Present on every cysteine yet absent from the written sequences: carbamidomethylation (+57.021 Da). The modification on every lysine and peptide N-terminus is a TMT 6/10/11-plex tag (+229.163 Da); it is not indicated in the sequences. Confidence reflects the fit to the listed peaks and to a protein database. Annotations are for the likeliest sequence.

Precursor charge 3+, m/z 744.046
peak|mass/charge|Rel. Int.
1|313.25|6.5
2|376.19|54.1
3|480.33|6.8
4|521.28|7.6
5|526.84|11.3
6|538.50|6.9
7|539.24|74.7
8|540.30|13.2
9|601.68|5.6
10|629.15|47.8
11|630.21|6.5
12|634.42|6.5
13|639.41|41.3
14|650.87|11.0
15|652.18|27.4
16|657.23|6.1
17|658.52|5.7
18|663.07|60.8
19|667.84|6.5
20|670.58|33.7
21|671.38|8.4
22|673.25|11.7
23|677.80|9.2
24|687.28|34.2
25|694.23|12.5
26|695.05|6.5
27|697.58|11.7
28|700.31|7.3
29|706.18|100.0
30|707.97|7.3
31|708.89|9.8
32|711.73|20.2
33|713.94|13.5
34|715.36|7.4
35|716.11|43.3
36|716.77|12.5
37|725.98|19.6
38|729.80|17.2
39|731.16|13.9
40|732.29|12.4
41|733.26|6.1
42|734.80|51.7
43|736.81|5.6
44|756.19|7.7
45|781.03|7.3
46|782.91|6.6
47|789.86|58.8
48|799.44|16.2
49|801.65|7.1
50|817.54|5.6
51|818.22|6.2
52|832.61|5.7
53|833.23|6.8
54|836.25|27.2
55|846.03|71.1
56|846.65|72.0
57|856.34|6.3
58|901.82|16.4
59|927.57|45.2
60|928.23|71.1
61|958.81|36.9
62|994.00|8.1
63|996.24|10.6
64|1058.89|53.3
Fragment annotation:
| m/z | ion |
|---|---|
| 376.19 | y1 |
| 539.24 | y2 |
| 799.44 | y4 |
| 480.33 | y5++ |
| 697.58 | y8++ |
| 673.25 | b4 |
| 716.11 | b9++ |
| 789.86 | b10++ |
| 846.65 | b11++ |
| 928.23 | b12++ |
| 521.28 | y2-H2O |
| 634.42 | y3-H2O |
| 836.25 | b5 or y10++ |
| 540.30 | y2 isotope |
First choice: CAVLYCFQCFLYK
How sure: fairly confident, 90%
Calculated monoisotopic mass: 2229.1191 Da
Bonds covered: 7 of 12
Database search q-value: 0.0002
Protein: General vesicular transport factor p115 (Uso1, Q9Z1Z0)
Location: 383-395
Protein's organism: Mus musculus

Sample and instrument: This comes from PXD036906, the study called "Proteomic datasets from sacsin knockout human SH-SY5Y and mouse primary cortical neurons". Origin (species): Mus musculus. The proteins had been digested by trypsin. The fragments were produced by CID. Fragment m/z values are accurate only to about 0.5.